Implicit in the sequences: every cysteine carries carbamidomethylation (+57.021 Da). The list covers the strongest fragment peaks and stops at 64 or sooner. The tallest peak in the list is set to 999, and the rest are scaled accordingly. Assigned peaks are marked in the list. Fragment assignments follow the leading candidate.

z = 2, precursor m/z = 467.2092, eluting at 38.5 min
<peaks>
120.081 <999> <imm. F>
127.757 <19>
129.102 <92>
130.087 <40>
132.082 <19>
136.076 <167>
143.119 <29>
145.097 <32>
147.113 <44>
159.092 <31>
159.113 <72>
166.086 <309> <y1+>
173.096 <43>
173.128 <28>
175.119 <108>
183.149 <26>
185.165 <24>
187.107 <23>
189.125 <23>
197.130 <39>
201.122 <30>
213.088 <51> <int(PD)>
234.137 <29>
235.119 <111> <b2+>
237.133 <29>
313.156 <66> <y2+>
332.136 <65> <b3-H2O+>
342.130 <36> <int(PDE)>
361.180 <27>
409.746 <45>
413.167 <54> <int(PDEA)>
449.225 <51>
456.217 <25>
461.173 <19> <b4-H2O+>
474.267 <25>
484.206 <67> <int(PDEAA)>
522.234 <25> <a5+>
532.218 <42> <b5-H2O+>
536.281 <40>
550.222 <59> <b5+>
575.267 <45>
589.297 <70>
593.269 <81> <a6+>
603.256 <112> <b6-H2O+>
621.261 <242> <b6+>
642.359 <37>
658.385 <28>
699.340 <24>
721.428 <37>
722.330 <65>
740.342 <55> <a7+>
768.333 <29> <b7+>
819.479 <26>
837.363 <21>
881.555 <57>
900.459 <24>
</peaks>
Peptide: HPDEAAFF
Probability: 0.95
Runners-up: n/a
PTMs: none
Formula: C44H56N10O13
Intensity explained: 60%
Backbone bonds with an ion: 4 of 7
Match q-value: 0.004
Species: Homo sapiens
Termini: one end was not made by the enzyme

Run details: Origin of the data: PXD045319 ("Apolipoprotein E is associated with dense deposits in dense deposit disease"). Organism(s): Homo sapiens. The study compares the glomerular proteome of two forms of C3 glomerulopathy, dense deposit disease and C3 glomerulonephritis, to explain why deposits appear dense only in dense deposit disease. Glomeruli were laser-microdissected from kidney biopsies of patient cases and controls and analysed by label-free LC-MS/MS. Enzymatic digestion was performed using trypsin.